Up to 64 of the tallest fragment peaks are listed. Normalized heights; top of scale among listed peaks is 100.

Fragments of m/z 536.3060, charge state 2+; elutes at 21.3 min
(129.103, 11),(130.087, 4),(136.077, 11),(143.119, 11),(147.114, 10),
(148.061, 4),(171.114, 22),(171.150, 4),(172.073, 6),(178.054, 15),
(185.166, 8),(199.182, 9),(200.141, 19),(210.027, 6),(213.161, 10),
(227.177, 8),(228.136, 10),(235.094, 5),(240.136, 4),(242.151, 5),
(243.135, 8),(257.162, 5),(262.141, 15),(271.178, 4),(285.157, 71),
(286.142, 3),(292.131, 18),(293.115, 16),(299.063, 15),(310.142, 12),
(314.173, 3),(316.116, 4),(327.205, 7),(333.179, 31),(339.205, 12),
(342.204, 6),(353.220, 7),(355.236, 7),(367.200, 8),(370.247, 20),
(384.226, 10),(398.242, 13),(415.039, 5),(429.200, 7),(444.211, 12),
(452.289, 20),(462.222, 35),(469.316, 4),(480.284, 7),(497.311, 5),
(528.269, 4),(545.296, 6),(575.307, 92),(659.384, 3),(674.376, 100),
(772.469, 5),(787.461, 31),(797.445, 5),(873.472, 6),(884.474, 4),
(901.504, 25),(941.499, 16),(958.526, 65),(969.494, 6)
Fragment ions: 147.114 [y1], 262.141 [y2], 333.179 [y3], 462.222 [y4], 575.307 [y5], 674.376 [y6], 787.461 [y7], 901.504 [y8], 958.526 [y9], 171.114 [b2], 285.157 [b3], 398.242 [b4], 497.311 [b5], 129.103 [y1-H2O], 130.087 [y1-NH3], 444.211 [y4-H2O], 884.474 [y8-NH3], 941.499 [y9-NH3], 480.284 [b5-NH3], 143.119 [a2], 257.162 [a3], 370.247 [a4], 469.316 [a5], 172.073 [GN internal], 185.166 [LV-CO internal], 200.141 [NL-CO internal], 213.161 [LV internal], 228.136 [NL internal], 243.135 [IE internal], 314.173 [IEA internal], 316.116 [EAD internal], 327.205 [NLV internal], 342.204 [VIE internal], 384.226 [GNLV internal], 429.200 [IEAD internal]
Assignment: LGNLVIEADK
How sure: confident
Lower-ranked matches: none in contention
Mods: none
Chemical formula: C47H82N12O16
Matched intensity: 75%
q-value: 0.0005
Residues the ladder does not order: none

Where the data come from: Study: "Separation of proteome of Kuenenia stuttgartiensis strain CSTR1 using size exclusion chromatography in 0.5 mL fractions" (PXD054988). The sample originates from Candidatus Kuenenia stuttgartensis. The sample: run type: fraction series; strain: CSTR1; material: cell extract; extract: size exclusion fraction F17 (0.5 mL); fraction: F17. Proteins were cut into peptides with trypsin. Precursors were fragmented using HCD; instrument: Orbitrap Fusion.